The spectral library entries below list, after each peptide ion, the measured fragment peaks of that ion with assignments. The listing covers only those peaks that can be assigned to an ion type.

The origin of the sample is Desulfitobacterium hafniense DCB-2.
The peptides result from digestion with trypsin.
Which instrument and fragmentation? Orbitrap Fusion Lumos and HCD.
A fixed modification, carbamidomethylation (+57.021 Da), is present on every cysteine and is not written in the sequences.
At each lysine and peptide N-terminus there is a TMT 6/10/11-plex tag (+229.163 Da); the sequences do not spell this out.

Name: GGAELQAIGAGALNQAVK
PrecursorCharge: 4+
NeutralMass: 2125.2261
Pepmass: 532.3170
data:
- [101.072, 97, "Q immonium"]
- [186.088, 66, "int. GAG"]
- [200.104, 42, "int. QA"]
- [230.172, 197, "tag ion"]
- [242.151, 110, "int. LQ"]
- [243.110, 56, "int. NQ"]
- [257.126, 104, "int. GAGA"]
- [370.211, 59, "int. QAIG"]
- [376.279, 571, "y1"]
- [415.253, 145, "b3"]
- [475.348, 504, "y2"]
- [516.302, 112, "a4"]
- [544.297, 1000, "b4"]
- [546.385, 358, "y3"]
- [629.386, 67, "a5"]
- [657.381, 315, "b5"]
- [657.418, 51, "y4-NH3"]
- [674.444, 106, "y4"]
- [771.460, 46, "y5-NH3"]
- [785.440, 247, "b6"]
- [788.488, 131, "y5"]
- [856.478, 311, "b7"]
- [901.572, 46, "y6"]
Est. probability: 99%

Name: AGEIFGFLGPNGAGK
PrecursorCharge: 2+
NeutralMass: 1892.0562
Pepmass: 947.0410
data:
- [230.171, 1000, "tag ion"]
- [273.213, 248, "a1"]
- [358.232, 176, "b2"]
- [376.278, 335, "y1"]
- [433.299, 171, "y2"]
- [459.278, 272, "a3"]
- [487.275, 924, "b3"]
- [561.358, 278, "y4"]
- [600.359, 319, "b4"]
- [772.455, 290, "y6"]
- [804.451, 395, "b6"]
- [829.478, 560, "y7"]
- [923.526, 199, "a7"]
- [924.526, 217, "a7 13C"]
- [942.565, 192, "y8"]
- [951.520, 339, "b7"]
Est. probability: 99%

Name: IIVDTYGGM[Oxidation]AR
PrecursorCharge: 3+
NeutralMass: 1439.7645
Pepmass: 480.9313
data:
- [136.077, 1000, "Y immonium"]
- [158.093, 125, "y1-NH3"]
- [175.120, 309, "y1"]
- [229.131, 55, "y2-NH3"]
- [230.172, 818, "tag ion"]
- [246.158, 85, "y2"]
- [315.261, 282, "a1"]
- [343.257, 702, "b1"]
- [386.217, 129, "y4-CH4SO"]
- [428.346, 94, "a2"]
- [443.239, 973, "y5-CH4SO"]
- [450.216, 76, "y4"]
- [456.341, 795, "b2"]
- [507.237, 503, "y5"]
- [555.410, 260, "b3"]
- [606.303, 298, "y6-CH4SO"]
- [670.301, 87, "y6"]
- [670.438, 745, "b4"]
- [707.351, 74, "y7-CH4SO"]
- [753.475, 133, "b5-H2O"]
- [771.486, 129, "b5"]
- [822.378, 39, "y8-CH4SO"]
Est. probability: 99%